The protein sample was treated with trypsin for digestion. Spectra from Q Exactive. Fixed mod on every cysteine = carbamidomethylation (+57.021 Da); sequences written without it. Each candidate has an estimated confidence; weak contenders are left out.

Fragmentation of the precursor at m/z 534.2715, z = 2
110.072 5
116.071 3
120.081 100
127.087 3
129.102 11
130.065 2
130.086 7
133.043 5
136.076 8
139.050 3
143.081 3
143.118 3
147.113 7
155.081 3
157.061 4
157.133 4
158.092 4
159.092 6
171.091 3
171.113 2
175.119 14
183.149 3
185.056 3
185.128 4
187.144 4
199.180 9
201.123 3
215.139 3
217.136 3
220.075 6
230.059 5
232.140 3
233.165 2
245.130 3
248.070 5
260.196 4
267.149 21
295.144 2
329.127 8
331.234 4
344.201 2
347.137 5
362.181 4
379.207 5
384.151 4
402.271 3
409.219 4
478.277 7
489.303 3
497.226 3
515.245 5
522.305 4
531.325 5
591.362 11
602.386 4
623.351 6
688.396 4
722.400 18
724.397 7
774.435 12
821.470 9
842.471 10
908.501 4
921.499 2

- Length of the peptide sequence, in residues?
  It contains 9 residues.

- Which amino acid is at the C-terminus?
  Arginine, i.e. R.

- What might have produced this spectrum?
  DDLTTIFSR
Estimated probability: 99%
Close rivals: nothing close

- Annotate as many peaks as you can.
  m/z 120.081: immonium F
m/z 158.092: y1-NH3
m/z 175.119: y1
m/z 409.219: y3
m/z 522.305: y4
m/z 623.351: y5
m/z 724.397: y6

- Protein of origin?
  Small nuclear ribonucleoprotein U (NCU08034, Q7SAK7), residues 186 to 194.

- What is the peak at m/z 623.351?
  m/z 623.351 is y5: the last 5 residues (TIFSR), charge 1+.

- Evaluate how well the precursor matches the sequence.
  The calculated m/z comes out at 534.2720, for an error of -1.0 ppm.